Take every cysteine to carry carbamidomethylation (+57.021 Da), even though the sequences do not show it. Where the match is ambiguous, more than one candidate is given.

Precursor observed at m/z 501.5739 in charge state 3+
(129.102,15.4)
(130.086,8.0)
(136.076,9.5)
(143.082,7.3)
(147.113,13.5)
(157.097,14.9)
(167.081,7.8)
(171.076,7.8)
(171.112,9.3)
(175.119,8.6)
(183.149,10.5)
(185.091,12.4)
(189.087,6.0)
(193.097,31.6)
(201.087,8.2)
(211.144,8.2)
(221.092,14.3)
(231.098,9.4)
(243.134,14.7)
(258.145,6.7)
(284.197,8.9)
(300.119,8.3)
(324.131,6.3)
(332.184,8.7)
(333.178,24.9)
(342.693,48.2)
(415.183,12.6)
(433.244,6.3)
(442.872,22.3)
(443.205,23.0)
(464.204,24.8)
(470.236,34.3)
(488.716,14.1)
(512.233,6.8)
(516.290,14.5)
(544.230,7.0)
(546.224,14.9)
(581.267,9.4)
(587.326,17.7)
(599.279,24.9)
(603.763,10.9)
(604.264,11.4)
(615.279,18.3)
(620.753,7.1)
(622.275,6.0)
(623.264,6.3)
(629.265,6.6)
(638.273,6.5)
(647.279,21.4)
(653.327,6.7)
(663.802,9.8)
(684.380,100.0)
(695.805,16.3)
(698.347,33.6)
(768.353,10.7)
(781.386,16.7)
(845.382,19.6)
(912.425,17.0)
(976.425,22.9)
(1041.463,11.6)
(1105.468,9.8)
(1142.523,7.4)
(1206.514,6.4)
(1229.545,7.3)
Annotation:
147.11 y1
433.24 y4
653.33 y6
768.35 y7
622.28 b5
129.10 y1-H2O
130.09 y1-NH3
258.15 y2-NH3
604.26 b5-H2O
136.08 Y immonium
Rank 1: M(ox)HHSLIDGYTGQK
How sure: 0.90
Lower-ranked matches: n/a
Modified residues: oxidation on M1
Mass error: +1.0 ppm
Matched intensity: 10%
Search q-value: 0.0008
Protein match: Putative diacyglycerol O-acyltransferase Rv3480c (Rv3480c, P9WKA7)
Position in protein: 141-153
Organism: Mycobacterium tuberculosis
Residues the ladder does not order: M1-L5, G8-Y9, T10-Q12
Probable co-eluting peptide: LPSTEMM(ox)VEHGEK [z=3] - b2 211.14, y3 333.18, y4 470.24, y5 599.28, y6 698.35, y7 845.38, y8 976.43, y9 1105.47, y10 1206.51

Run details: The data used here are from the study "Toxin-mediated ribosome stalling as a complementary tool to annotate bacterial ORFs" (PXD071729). Source species: Mycobacterium tuberculosis H37Rv. For digestion, trypsin was used. Source instrument: Orbitrap Eclipse.